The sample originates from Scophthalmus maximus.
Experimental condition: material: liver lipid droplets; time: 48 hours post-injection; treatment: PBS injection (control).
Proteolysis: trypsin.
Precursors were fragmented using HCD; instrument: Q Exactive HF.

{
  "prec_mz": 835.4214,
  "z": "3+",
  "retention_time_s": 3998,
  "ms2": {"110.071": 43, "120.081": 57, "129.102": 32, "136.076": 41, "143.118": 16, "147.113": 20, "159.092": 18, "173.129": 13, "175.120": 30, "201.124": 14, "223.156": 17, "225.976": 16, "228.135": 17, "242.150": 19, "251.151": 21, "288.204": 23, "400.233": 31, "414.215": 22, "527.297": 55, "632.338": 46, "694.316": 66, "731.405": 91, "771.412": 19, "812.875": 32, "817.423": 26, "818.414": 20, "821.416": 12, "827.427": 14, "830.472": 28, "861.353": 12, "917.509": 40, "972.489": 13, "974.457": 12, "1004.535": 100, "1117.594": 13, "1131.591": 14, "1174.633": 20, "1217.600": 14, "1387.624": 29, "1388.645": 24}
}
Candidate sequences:
1) HIYLPFSNEDNGLSSVVTQDLR, firm, 99%
Modifications: none | Elemental formula: C110H170N30O37 | Error: +3.2 ppm | Bond coverage: 14 of 21 | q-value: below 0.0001 | Measured neutral mass: 2503.242 Da
Annotated peaks:
y9	1004.54
y6	731.41
b12^2	694.32
Imm-F	120.08
b4	527.30
y5	632.34
Imm-H	110.07
Imm-Y	136.08
y8	917.51
y1	175.12
b12	1387.62
y7	830.47
y2	288.20
b3	414.22
b2	251.15
y11	1174.63
b6	771.41
a2	223.16
int. LS	201.12
int. LS-28	173.13
b8	972.49